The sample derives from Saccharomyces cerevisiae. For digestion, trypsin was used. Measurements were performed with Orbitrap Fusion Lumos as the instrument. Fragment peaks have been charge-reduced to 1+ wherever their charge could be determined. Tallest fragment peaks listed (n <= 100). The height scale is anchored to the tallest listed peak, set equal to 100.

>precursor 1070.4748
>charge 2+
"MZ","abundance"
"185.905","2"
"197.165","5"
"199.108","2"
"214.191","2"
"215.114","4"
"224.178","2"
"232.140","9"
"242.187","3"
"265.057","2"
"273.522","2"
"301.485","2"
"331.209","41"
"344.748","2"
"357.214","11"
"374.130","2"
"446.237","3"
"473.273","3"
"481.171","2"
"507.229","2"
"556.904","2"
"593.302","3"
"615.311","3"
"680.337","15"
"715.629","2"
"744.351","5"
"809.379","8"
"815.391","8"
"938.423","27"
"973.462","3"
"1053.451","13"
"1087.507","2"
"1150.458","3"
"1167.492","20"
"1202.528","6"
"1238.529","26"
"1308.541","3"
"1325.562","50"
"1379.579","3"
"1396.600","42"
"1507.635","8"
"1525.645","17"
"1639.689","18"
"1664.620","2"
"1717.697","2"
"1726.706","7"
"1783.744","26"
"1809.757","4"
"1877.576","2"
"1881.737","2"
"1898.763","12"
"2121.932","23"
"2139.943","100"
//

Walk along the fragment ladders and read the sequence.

Given a precursor m/z of 1070.4748 and a charge of 2+, the neutral mass equals 2138.935 Da.

In the y series, reading runs from the C-terminus and begins at water plus a proton (19.018):
y2 232.140: +213.122 = a mass that would fit G + R, or N + V
y3 331.209: +99.069 = V
y4 446.237: +115.028 = D
y5 593.302: +147.065 = F
y6 680.337: +87.035 = S
y7 809.379: +129.042 = E
y8 938.423: +129.044 = E
y9 1053.451: +115.028 = D
y10 1167.492: +114.041 = N
y11 1238.529: +71.037 = A
y12 1325.562: +87.033 = S
y13 1396.600: +71.038 = A
y14 1525.645: +129.045 = E
y15 1639.689: +114.044 = N
y16 1726.706: +87.017 = S
y17 1783.744: +57.038 = G
y18 1898.763: +115.019 = D
The gap from the last y ion to the whole peptide (MH+) is 241.18, which corresponds to a mass that would fit K + L/I

b series (read from the N-terminus; start 1.007, a proton):
b2 242.187: +241.180 = a mass that would fit K + L/I
b3 357.214: +115.027 = D
b ion 615.311: +258.097 = a gap consistent with E + E
b ion 744.351: +129.040 = E
b ion 815.391: +71.040 = A
b ion 973.462: +158.071 = a mass that would fit A + S, or G + T
b ion 1087.507: +114.045 = N
b ion 1202.528: +115.021 = D
b ion 1809.757: +607.229 = an unassigned stretch
From the last b ion up to MH+ less water: 312.17 = an unassigned stretch

Partial sequence: {241.180}DGSNEASANDEESFDV{213.122}.

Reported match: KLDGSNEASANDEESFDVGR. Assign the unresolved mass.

Gap 241.180 -> KL (241.179)
Gap 213.122 -> GR (213.123)
The whole peptide comes to 2138.935 Da, against 2138.935 measured.

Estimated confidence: secure
Ions assigned: y2+ (232.140) | y3+ (331.209) | y4+ (446.237) | y5+ (593.302) | y6+ (680.337) | y7+ (809.379) | y8+ (938.423) | y9+ (1053.451) | y10+ (1167.492) | y11+ (1238.529) | y12+ (1325.562) | y13+ (1396.600) | y14+ (1525.645) | y15+ (1639.689) | y16+ (1726.706) | y17+ (1783.744) | y18+ (1898.763) | b2+ (242.187) | b3+ (357.214) | b6+ (615.311) | b7+ (744.351) | b8+ (815.391) | b10+ (973.462) | b11+ (1087.507) | b12+ (1202.528) | b17+ (1809.757) | y2-NH3+ (215.114) | y10-NH3+ (1150.458) | y12-NH3+ (1308.541) | y13-NH3+ (1379.579) | y14-H2O+ (1507.635) | y18-NH3+ (1881.737) | b2-H2O+ (224.178) | a2+ (214.191) | p+ (2139.943) | int(DGSN) (374.130)